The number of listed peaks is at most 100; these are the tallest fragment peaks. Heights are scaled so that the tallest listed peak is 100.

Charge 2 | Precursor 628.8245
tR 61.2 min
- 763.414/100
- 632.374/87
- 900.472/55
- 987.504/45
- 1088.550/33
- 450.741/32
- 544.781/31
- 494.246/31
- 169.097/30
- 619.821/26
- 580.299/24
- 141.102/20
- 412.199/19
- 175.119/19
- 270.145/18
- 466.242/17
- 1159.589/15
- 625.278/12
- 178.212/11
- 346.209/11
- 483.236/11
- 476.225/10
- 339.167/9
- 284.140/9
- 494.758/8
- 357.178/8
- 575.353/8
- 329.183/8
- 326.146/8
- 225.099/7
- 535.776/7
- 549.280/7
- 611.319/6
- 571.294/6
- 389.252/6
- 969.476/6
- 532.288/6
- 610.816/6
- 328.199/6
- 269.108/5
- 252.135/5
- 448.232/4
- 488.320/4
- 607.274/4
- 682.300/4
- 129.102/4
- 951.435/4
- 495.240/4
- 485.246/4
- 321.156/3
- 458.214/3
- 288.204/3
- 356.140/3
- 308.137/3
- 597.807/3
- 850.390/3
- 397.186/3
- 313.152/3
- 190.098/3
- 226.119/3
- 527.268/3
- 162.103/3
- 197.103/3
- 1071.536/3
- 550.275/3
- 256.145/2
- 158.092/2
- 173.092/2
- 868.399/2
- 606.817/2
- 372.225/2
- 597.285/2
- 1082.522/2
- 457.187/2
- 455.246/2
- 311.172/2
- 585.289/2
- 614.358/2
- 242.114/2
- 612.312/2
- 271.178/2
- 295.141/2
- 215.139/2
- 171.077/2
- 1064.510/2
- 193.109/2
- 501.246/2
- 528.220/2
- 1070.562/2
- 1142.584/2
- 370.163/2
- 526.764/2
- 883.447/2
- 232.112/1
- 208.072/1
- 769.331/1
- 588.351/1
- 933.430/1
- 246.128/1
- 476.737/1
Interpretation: PATSHMGSVTIR - 0.99
Modified residues: none | Chemical formula: C52H89N17O17S | Mass error: +0.1 ppm | Matched intensity: 74% | Cleavages seen: 11 of 11 | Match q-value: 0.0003 | Neutral mass: 1255.634 Da | Peptide ends: one end was not made by the enzyme
Matched peaks:
- y(7), 763.414
- y(6), 632.374
- y(8), 900.472
- y(9), 987.504
- y(10), 1088.550
- y(8)^2+, 450.741
- y(10)^2+, 544.781
- b(2), 169.097
- precursor-H2O^2+, 619.821
- y(11)^2+, 580.299
- a(2), 141.102
- y(1), 175.119
- b(3), 270.145
- y(11), 1159.589
- b(6), 625.278
- b(5)-H2O, 476.225
- b(4)-H2O, 339.167
- b(4), 357.178
- y(5), 575.353
- a(4), 329.183
- internal-TSH, 326.146
- internal-SH, 225.099
- y(10)-H2O^2+, 535.776
- y(11)-H2O^2+, 571.294
- y(3), 389.252
- internal-HM, 269.108
- b(3)-H2O, 252.135
- y(4), 488.320
- b(7), 682.300
- b(10)-H2O, 951.435
- y(2), 288.204
- internal-SHM, 356.140
- internal-TSH-H2O, 308.137
- b(9)-H2O, 850.390
- internal-ATSH, 397.186
- internal-SH-CO, 197.103
- y(10)-NH3, 1071.536
- y(1)-NH3, 158.092
- internal-AT, 173.092
- b(9), 868.399
- y(3)-NH3, 372.225
- a(6), 597.285
- b(11), 1082.522
- internal-TSHM, 457.187
- y(6)-H2O, 614.358
- y(2)-NH3, 271.178
- internal-TI, 215.139
- y(8)-NH3, 883.447
- b(8), 769.331

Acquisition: Source organism: Macaca mulatta. Conditions of this sample: material: depleted plasma; health: cortical injury of primary motor cortex; time: 14 days after injury (before second infusion). Protein digestion was performed with trypsin. Acquisition: HCD on Orbitrap Fusion Lumos.